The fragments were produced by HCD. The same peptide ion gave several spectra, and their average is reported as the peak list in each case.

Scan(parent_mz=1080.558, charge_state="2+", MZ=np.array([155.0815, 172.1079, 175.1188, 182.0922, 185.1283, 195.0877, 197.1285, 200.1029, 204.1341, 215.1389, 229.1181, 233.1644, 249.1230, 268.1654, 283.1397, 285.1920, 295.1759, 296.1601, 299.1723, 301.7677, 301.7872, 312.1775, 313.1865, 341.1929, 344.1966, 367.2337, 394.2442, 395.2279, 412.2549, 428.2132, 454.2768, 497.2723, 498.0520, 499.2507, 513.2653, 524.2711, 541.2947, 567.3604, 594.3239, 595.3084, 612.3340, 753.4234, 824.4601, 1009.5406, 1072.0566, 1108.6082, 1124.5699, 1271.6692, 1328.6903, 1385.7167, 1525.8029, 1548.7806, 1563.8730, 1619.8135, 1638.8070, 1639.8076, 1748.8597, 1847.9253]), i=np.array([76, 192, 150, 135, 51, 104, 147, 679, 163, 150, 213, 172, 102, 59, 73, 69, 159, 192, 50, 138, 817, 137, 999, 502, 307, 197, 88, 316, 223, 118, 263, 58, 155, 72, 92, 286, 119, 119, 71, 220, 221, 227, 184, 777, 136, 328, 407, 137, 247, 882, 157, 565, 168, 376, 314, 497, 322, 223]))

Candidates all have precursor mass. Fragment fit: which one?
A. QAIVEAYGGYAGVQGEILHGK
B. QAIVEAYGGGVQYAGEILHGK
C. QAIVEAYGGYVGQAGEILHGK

C.

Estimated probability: 0.99
Annotated peaks: {"a2": 172.1079, "b2-H2O": 182.0922, "int AI": 185.1283, "int HG": 195.0877, "b2": 200.1029, "y2": 204.1341, "int VE": 229.1181, "a3": 285.1920, "b3-H2O": 295.1759, "b3-NH3": 296.1601, "b3": 313.1865, "y3": 341.1929, "b4-H2O": 394.2442, "b4-NH3": 395.2279, "b4": 412.2549, "y4": 454.2768, "b5-NH3": 524.2711, "b5": 541.2947, "y5": 567.3604, "b6-H2O": 594.3239, "b6-NH3": 595.3084, "b6": 612.3340, "y7": 753.4234, "y8": 824.4601, "y10": 1009.5406, "y11": 1108.6082, "y12": 1271.6692, "y13": 1328.6903, "y14": 1385.7167, "y15": 1548.7806, "y16": 1619.8135, "y17": 1748.8597, "y18": 1847.9253}